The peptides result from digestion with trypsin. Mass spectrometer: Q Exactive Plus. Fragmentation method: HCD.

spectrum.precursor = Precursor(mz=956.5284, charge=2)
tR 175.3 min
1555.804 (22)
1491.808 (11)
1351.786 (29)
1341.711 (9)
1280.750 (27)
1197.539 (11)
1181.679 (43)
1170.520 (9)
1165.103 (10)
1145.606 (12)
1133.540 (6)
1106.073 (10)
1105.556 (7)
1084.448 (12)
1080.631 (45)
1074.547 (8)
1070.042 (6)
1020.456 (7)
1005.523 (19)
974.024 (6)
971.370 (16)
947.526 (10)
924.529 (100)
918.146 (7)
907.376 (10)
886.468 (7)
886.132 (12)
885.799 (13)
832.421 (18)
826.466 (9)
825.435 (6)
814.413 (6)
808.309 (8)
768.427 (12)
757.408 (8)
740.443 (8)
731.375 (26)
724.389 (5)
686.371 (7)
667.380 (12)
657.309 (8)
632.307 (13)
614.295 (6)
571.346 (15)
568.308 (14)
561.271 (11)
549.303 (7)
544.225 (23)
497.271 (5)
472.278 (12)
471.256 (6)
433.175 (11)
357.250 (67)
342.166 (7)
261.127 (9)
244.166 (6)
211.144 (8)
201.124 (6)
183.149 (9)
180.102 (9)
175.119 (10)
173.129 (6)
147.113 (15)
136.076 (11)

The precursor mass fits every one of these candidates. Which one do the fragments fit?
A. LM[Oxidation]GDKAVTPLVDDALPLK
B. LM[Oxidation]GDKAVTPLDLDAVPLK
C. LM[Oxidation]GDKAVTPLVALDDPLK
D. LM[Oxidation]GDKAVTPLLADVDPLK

Answer: D, LM[Oxidation]GDKAVTPLLADVDPLK. The b and y ion matches total 15 for A, 15 for B, 16 for C and 20 for D.

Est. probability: 99%
Explained peaks: y1 = 147.113, VT-CO internal = 173.129, PL-CO internal = 183.149, VT internal = 201.124, PL internal = 211.144, b2 = 261.127, y3 = 357.250, b4 = 433.175, y4 = 472.278, b5-CH4SO = 497.271, b5 = 561.271, b6-CH4SO = 568.308, y5 = 571.346, b6-H2O = 614.295, b6 = 632.307, b7-CH4SO = 667.380, y6 = 686.371, b7 = 731.375, y14^2 = 740.443, y7 = 757.408, b8-CH4SO = 768.427, b8-H2O = 814.413, y16^2 = 826.466, b8 = 832.421, precursor-CH4SO^2 = 924.529, precursor-H2O^2 = 947.526, y10 = 1080.631, y11 = 1181.679, y12 = 1280.750, b13 = 1341.711, y13 = 1351.786, b15-CH4SO = 1491.808, b15 = 1555.804